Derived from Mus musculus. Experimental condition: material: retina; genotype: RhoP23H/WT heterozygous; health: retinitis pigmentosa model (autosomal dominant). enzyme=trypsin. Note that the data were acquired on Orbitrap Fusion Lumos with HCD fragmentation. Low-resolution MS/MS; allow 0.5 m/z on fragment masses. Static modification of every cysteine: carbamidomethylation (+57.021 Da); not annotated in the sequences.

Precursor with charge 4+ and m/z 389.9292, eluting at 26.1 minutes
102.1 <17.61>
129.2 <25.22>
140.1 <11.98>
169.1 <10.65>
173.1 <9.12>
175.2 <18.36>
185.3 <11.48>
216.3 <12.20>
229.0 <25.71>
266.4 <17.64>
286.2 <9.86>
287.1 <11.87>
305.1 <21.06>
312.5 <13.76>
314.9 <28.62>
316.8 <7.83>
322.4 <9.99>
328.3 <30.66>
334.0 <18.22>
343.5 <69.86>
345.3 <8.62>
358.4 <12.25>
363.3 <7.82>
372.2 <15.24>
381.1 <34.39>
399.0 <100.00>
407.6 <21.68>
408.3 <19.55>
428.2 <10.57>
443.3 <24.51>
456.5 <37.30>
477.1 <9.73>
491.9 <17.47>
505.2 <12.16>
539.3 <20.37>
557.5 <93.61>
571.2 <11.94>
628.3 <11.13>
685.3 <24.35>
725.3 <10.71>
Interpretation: ETSKEPAEGGDGSHR 99%
Modified residues: none
Theoretical neutral mass: 1555.6863 Da
Cleavages seen: 7 of 14
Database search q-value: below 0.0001
Protein's organism: Mus musculus
Peak assignments: 399.0 -> y3 or y8-H2O^2+ | 557.5 -> b5-H2O | 343.5 -> y7^2+ | 456.5 -> y4 | 328.3 -> y10^3+ | 314.9 -> y6^2+ | 443.3 -> y9^2+ or y13^3+ | 685.3 -> y7 | 175.2 -> y1 | 102.1 -> a1 | 491.9 -> y10^2+ | 372.2 -> b7^2+ | 571.2 -> y5 | 628.3 -> y6 | 286.2 -> y5^2+ | 363.3 -> b7-H2O^2+